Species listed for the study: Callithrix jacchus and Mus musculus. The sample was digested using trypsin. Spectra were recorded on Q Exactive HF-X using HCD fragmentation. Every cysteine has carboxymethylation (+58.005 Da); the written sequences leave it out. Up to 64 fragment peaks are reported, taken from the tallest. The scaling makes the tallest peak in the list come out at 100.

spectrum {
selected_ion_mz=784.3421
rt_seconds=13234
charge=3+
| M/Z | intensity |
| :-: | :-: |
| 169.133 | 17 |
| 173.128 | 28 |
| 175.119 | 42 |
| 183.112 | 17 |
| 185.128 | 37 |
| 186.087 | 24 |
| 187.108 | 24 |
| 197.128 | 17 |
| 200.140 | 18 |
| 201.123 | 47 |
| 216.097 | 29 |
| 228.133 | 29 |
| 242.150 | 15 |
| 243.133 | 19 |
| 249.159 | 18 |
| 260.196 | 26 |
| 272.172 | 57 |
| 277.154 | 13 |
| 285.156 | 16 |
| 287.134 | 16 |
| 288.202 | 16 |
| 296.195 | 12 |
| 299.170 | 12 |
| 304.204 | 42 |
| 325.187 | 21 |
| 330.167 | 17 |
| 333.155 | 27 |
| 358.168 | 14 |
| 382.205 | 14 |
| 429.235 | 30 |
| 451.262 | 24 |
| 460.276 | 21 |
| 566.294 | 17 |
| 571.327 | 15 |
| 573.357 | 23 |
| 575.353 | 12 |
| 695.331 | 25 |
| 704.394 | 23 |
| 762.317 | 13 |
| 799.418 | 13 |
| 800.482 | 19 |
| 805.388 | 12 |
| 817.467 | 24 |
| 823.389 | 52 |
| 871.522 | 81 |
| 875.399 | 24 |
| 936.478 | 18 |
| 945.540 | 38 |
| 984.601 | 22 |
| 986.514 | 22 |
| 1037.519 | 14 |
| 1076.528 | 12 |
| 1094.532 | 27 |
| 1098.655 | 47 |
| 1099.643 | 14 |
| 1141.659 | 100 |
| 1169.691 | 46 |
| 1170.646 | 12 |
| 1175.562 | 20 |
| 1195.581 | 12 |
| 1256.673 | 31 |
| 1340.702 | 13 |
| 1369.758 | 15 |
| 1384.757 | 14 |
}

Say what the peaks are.
y1 = 175.119, b2 = 186.087, y2 = 288.202, b3 = 333.155, y3 = 451.262, y4 = 566.294, y5 = 695.331, y6-H2O = 805.388, y6 = 823.389, y7 = 936.478, y8 = 1037.519, y9-H2O = 1076.528, y9 = 1094.532, y10 = 1195.581

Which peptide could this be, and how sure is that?
NAFACFDEEATGTIQEDYLR
How sure: 99%
Competing matches: -

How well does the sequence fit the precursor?
A theoretical m/z of 784.3426 puts the error at -0.6 ppm.

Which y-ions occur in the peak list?
y1, y2, y3, y4, y5, y6, y7, y8, y9 and y10.

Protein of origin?
Myosin regulatory light chain 12B (Myl12b, Q3THE2, Mus musculus), residues 105 to 124 (not unique: other genes encoding it, 3).

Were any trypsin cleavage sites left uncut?
No site was missed.